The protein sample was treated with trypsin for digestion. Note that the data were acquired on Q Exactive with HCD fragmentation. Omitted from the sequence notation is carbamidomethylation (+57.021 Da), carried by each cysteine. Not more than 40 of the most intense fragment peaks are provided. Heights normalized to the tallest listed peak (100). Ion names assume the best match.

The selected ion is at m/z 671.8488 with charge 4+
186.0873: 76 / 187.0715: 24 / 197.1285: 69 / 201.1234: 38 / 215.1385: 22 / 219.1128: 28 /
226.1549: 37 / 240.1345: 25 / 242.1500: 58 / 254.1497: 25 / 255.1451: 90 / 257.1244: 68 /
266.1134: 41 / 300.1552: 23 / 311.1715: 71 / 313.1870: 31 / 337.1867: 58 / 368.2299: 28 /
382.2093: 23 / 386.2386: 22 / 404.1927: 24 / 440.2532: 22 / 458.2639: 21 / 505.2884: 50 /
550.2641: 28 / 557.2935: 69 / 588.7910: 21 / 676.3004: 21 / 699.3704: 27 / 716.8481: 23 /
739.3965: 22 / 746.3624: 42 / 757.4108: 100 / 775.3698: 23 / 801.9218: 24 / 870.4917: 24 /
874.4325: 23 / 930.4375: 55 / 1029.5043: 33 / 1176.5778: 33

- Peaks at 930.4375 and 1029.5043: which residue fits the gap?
  A difference of 99.0668 is observed; it matches valine (V), residue mass 99.0684.

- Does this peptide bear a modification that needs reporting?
  Modifications to report: none.

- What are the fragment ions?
  y2 +VH 255.1451, y3 +I 368.2299, y4 +H 505.2884, y6 +GH 699.3704, y8 +CA 930.4375, y9 +V 1029.5043, y10 +F 1176.5778, y10^2 588.7910, y13^2 +NAA 716.8481, b2 +SL 201.1234, b4 +KE 458.2639, b7 +ELG 757.4108, b8 +I 870.4917, b4-H2O 440.2532, b7-H2O 739.3965, GPV internal 254.1497, NAA internal 257.1244, ELG internal 300.1552, PVN internal 311.1715, PVNA internal 382.2093, NAAF internal 404.1927

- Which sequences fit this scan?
  1. SLKEELGIEGPVNAAFVCAGHHIVH - 99%

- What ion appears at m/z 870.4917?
  Peak m/z 870.4917 -> b8: the first 8 residues (SLKEELGI), charge 1+.

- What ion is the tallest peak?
  m/z 757.4108, ion b7, the first 7 residues (SLKEELG), charge 1+.